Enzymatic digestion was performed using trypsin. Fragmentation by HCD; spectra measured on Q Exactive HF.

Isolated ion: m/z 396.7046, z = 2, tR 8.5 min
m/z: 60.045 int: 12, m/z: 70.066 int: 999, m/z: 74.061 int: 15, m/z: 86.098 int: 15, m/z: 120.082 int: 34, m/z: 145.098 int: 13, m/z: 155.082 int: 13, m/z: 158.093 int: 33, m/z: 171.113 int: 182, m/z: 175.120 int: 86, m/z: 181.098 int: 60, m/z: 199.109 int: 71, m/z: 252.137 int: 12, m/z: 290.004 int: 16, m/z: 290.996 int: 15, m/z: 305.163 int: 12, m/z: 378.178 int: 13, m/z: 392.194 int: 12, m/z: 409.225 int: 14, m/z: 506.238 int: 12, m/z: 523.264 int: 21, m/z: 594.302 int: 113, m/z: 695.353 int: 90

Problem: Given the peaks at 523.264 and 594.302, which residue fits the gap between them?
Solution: Difference 71.038, in line with alanine (A) (residue mass 71.037).

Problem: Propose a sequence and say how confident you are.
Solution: PTANSFR, probability 99%

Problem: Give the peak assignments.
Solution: immonium P at 70.066, a2 at 171.113, y5 at 594.302, y6 at 695.353, y1 at 175.120, b2 at 199.109, b2-H2O at 181.098, immonium F at 120.082, y1-NH3 at 158.093, y4 at 523.264, immonium T at 74.061, y3 at 409.225, y3-NH3 at 392.194, y2-NH3 at 305.163, immonium S at 60.045, b3-H2O at 252.137, y4-NH3 at 506.238